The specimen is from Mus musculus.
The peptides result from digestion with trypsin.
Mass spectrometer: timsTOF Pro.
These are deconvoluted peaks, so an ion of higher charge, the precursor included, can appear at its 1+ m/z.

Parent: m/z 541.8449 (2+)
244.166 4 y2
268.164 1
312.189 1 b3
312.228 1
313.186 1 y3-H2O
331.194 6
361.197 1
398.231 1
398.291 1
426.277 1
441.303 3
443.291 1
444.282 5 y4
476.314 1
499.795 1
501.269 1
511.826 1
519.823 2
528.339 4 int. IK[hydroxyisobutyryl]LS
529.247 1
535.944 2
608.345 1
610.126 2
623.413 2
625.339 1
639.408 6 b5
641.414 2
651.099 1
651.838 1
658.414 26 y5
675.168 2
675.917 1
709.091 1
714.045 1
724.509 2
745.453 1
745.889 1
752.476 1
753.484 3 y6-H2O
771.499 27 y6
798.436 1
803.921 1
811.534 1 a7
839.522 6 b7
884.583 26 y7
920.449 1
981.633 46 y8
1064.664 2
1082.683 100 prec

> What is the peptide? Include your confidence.
TPLIK[hydroxyisobutyryl]LSPK
Conf.: 0.90
Runners-up: none found

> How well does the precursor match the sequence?
theoretical_mz=541.8446; error=+0.5 ppm.

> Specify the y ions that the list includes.
y2, y4, y5, y6, y7 and y8.

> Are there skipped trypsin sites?
Count: 0.

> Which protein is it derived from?
Phosphatidate cytidylyltransferase 1 (Cds1, P98191), residues 266 to 274; it is shared, with other genes numbering 1.